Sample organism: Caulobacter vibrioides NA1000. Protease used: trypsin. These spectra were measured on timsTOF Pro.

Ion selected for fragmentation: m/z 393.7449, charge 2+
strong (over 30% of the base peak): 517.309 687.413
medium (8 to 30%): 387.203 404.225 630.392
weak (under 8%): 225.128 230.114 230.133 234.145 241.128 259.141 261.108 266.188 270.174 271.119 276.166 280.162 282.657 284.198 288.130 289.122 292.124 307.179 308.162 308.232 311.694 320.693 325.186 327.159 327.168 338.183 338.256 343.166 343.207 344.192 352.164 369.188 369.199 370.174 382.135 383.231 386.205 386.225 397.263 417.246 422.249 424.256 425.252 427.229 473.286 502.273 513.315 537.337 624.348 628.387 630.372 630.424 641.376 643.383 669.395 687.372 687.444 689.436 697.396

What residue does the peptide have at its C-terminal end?
R, arginine.

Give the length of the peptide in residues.
Residues: 7.

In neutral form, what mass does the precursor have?
The neutral mass is 785.475 Da, from (m/z − 1.00728) × 2.

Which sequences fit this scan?
1) VGLIQTR - 99%

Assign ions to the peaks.
y6 (687.41); y4 (517.31); y3 (404.23); y5 (630.39); y2 (276.17); y2-17 (259.14); internal QT (230.11); internal GLI (284.20)